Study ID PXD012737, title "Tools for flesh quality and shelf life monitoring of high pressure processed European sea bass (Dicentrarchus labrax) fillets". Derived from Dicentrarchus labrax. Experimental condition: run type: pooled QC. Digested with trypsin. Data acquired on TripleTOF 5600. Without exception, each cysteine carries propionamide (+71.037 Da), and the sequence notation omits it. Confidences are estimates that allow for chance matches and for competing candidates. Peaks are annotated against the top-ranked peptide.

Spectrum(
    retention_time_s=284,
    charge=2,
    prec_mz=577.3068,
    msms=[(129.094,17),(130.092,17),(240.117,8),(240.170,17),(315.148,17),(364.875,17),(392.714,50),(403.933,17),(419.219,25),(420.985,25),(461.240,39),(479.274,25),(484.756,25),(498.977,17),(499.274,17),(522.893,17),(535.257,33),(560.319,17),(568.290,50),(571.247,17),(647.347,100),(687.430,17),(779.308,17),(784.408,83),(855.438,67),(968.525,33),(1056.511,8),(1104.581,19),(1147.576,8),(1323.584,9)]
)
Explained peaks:
392.714: y7²⁺
419.219: y8-H2O²⁺
461.240: y4
560.319: y5
647.347: y6
784.408: y7
855.438: y8
968.525: y9
Leading candidate: NALAHSVQSAR
How sure: 95%
Monoisotopic mass: 1152.6000 Da
Precursor mass error: -0.8 ppm
Intensity explained: 50%
Backbone bonds with an ion: 6 of 10